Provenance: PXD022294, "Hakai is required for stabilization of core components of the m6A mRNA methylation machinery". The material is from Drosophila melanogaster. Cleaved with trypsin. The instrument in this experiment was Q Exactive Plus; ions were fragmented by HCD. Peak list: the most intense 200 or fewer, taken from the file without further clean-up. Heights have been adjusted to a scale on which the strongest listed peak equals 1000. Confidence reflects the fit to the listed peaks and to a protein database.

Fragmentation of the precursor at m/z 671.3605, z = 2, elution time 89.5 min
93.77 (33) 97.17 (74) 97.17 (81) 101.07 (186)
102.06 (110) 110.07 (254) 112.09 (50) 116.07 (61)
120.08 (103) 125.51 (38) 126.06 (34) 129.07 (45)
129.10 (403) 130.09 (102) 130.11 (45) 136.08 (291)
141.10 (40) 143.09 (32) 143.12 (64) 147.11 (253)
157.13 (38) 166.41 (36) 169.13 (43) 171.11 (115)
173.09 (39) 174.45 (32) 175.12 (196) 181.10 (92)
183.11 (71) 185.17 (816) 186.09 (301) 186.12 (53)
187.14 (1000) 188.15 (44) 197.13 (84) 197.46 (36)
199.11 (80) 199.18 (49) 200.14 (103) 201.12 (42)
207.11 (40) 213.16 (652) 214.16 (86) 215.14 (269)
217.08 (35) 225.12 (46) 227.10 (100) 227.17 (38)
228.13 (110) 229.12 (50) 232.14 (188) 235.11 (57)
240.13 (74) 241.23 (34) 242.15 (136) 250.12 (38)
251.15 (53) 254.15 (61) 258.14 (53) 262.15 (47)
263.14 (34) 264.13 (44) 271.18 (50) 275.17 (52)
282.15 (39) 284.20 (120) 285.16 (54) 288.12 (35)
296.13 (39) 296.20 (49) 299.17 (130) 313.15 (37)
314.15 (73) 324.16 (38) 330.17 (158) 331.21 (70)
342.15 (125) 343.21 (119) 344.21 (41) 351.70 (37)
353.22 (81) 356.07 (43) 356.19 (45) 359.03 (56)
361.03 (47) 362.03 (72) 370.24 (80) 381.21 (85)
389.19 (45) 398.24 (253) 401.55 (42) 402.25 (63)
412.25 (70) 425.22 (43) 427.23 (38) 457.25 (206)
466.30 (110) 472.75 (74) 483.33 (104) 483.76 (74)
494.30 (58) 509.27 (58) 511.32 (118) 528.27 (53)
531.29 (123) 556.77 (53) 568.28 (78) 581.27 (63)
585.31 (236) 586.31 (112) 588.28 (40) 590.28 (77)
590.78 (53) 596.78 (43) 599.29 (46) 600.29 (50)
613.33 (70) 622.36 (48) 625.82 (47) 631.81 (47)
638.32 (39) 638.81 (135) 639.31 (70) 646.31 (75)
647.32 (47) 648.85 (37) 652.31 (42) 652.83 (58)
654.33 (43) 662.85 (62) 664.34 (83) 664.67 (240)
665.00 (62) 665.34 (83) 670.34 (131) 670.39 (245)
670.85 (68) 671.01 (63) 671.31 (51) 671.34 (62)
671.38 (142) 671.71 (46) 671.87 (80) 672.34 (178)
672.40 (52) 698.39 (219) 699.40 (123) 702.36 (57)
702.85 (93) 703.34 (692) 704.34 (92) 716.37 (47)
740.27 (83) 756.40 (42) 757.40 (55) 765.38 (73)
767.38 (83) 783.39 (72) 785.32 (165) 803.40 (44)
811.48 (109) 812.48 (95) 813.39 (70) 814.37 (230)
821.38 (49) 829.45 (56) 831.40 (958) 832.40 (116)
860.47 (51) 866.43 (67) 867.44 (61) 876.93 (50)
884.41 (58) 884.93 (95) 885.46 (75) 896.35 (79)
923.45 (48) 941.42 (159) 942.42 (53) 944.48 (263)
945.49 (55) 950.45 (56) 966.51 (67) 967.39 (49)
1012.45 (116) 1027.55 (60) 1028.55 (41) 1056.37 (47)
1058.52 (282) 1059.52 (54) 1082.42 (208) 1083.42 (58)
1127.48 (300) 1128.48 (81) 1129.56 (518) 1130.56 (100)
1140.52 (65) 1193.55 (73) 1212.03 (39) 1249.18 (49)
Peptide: LVANIQGDEAVGR, 99%
Mods: none
Matched intensity: 35%
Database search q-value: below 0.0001
Peak identities: y8+ = 831.40, a2+ = 185.17, y7+ = 703.34, b2+ = 213.16, y11+ = 1129.56, y10+ = 1058.52, y9+ = 944.48, b4+ = 398.24, y8-NH3+ = 814.37, y1+ = 175.12, y2+ = 232.14, imm. Q = 101.07, int. ANI = 299.17, y5+ = 531.29, b3+ = 284.20, b5+ = 511.32, y8+ isotope = 832.40, imm. E = 102.06, int. AVG = 228.13, a5+ = 483.33, y11+ isotope = 1130.56, y7+ isotope = 704.34, b4-NH3+ = 381.21, a4+ = 370.24, y6+ = 646.31, y9++ = 472.75, y8-H2O+ = 813.39, y3+ = 331.21, y4+ = 402.25, precursor-NH3++ = 662.85, b5-NH3+ = 494.30, y9+ isotope = 945.49, int. VAN = 285.16, y11-NH3++ = 556.77, imm. R-NH3 = 112.09, b9-NH3+ = 923.45, b6-NH3+ = 622.36, y6+ isotope = 647.32, int. NIQ = 356.19, int. ANIQ = 427.23